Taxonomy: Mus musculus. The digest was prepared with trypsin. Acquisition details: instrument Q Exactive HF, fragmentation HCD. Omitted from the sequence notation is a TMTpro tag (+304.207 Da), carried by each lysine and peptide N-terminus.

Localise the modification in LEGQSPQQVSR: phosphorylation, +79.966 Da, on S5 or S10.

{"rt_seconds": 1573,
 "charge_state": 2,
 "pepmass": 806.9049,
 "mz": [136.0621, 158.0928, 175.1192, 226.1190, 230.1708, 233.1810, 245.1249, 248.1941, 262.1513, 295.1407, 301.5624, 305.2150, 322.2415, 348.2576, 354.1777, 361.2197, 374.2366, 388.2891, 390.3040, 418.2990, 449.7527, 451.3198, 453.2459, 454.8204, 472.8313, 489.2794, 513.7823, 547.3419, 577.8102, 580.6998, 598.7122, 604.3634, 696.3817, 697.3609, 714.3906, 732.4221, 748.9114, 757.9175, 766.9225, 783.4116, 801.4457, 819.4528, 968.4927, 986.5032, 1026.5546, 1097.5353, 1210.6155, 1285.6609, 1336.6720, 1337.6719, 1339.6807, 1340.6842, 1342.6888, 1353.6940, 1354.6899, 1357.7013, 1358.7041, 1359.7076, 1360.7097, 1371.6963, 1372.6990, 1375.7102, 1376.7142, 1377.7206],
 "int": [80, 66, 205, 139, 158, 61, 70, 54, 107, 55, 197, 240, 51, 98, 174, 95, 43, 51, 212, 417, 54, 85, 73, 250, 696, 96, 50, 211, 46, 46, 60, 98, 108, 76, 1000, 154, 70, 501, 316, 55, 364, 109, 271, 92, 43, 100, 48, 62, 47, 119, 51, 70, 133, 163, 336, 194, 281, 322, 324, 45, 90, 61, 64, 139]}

Localization to S5 is in line with y2 at 262.1513, y4 at 489.2794 and y6 at 714.3906; localization to S10 is not. site: S5 | peptide: LEGQS[+79.9663]PQQVSR.

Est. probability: 0.99
Fragment assignments: y6 at 714.3906, precursor-H3PO4^2 at 757.9175, b1 at 418.2990, b5-H3PO4 at 801.4457, y9-H3PO4 at 968.4927, cleaved tag at 305.2150, a1 at 390.3040, b2 at 547.3419, y1 at 175.1192, int(PQQ) at 354.1777, b4 at 732.4221, int(PQ) at 226.1190, y6-H2O at 696.3817, y2 at 262.1513, y10-H3PO4 at 1097.5353, b3 at 604.3634, y4 at 489.2794, y3 at 361.2197, y6-NH3 at 697.3609, int(PQQV) at 453.2459, y2-NH3 at 245.1249, y1-NH3 at 158.0928, y7-H3PO4 at 783.4116, b7-H3PO4 at 1026.5546